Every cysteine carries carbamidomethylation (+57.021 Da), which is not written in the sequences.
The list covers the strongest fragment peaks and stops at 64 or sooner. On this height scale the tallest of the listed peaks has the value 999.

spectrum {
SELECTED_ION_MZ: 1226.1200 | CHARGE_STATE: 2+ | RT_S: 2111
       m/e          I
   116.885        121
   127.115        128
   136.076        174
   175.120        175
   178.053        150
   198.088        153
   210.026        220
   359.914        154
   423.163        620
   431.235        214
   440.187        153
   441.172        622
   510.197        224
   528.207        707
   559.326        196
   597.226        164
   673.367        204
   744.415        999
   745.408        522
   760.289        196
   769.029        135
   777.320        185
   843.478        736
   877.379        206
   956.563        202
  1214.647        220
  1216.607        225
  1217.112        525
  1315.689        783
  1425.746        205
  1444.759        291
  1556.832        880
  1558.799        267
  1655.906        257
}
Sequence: QGGSQSSYVLQTEELVANKQQR isolated at M+1 90%
Modified residues: none
Intensity explained: 70%
Cleavages seen: 11 of 21
Protein: Semenogelin-1 (SEMG1, P04279)
Protein positions: 187-208
Precursor neutral mass: 2450.225 Da (M+1 peak)
Order taken from the database: Q1-Y8, L10-Q11
Ions assigned: y1 175.12 | y3 431.24 | y4 559.33 | y5 673.37 | y6 744.42 | y7 843.48 | y8 956.56 | y10 1214.65 | y11 1315.69 | y13 1556.83 | y14 1655.91 | y12-H2O 1425.75 | b5-H2O 440.19 | b5-NH3 441.17 | b6-NH3 528.21 | b8-H2O 777.32 | b9-NH3 877.38 | parent-H2O^2+ 1216.61 | parent-NH3^2+ 1217.11 | Imm-Y 136.08

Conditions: Material from Homo sapiens was analysed. Sample details: material: ejaculated spermatozoa. Peptides were produced with trypsin as the protease. Frag. method: HCD.